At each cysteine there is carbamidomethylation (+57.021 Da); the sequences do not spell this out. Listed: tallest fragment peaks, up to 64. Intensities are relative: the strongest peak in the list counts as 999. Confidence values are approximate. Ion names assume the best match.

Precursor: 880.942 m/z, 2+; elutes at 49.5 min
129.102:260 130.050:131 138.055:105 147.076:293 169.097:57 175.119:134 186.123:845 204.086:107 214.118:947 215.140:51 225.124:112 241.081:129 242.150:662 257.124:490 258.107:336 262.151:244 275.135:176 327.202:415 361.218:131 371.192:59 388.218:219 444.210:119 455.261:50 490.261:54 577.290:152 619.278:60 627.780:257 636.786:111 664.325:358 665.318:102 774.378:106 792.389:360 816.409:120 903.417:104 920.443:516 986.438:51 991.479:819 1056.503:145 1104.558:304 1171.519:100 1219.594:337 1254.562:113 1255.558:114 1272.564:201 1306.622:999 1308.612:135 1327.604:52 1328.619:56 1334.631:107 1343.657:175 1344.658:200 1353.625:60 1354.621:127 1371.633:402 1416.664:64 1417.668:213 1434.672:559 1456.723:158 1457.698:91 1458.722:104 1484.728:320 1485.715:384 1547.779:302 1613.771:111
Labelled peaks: 175.119 [y1], 262.151 [y2], 361.218 [y3], 490.261 [y4], 577.290 [y5], 664.325 [y6], 792.389 [y7], 920.443 [y8], 991.479 [y9], 1104.558 [y10], 1219.594 [y11], 1306.622 [y12], 1434.672 [y13], 774.378 [y14^2], 214.118 [b2], 327.202 [b3], 455.261 [b4], 903.417 [y8-NH3], 1416.664 [y13-H2O], 186.123 [a2], 242.150 [int LQ], 257.124 [int QQ], 444.210 [int LQSD]
Potential peptides: {"NVLQSDLAQQSSEVSR": "firm"}
Mods: none
Chemical formula: C71H121N23O29
Monoisotopic mass: 1759.8701 Da
Matched intensity: 58%
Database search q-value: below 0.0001
Likely co-fragmented peptide: ELEEERAEANTVLQQ/2 at m/z 879.93, with 147.076 [y1], 275.135 [y2], 388.218 [y3], 986.438 [b8], 1171.519 [b10], 1272.564 [b11], 1371.633 [b12], 1484.728 [b13]

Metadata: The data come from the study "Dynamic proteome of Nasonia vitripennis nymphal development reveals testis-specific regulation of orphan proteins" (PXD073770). Sample organism: Nasonia vitripennis. The peptides come from proteins digested with trypsin. Data were collected on Q Exactive HF.